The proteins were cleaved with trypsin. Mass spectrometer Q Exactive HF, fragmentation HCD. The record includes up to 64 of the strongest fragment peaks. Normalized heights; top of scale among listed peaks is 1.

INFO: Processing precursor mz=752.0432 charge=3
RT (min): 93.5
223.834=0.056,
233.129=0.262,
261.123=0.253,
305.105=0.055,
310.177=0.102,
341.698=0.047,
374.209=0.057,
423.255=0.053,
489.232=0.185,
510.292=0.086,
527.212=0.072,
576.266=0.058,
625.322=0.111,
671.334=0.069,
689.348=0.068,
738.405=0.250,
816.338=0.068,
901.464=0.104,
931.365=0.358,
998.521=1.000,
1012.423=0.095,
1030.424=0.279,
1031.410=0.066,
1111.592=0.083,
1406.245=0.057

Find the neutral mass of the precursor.
M = (m/z − 1.00728) × 3 = 2253.108 Da.

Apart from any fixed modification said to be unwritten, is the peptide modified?
Yes, specifically deamidation on N1.

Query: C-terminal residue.
K (lysine).

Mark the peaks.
{"233.129": "int. PY-CO", "261.123": "int. PY", "310.177": "y2+", "374.209": "int. LPY", "489.232": "int. PYLD", "510.292": "y4+", "527.212": "b6-H2O+", "576.266": "int. PYLDS", "625.322": "y5+", "689.348": "int. PYLDSL", "738.405": "y6+", "816.338": "b9+", "901.464": "y7+", "931.365": "b10+", "998.521": "y8+", "1012.423": "b11-H2O+", "1030.424": "b11+"}

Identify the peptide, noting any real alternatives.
{"N(+0.98)GSGLDAAEDVLLPYLDSLYK": "95%"}

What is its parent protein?
cysteine--tRNA ligase (SMACR_03362, A0A8S8ZV43), residues 227 to 247.

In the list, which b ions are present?
b9, b10 and b11.

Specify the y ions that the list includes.
y2, y4, y5, y6, y7 and y8.

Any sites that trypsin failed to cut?
Missed cleavages: none.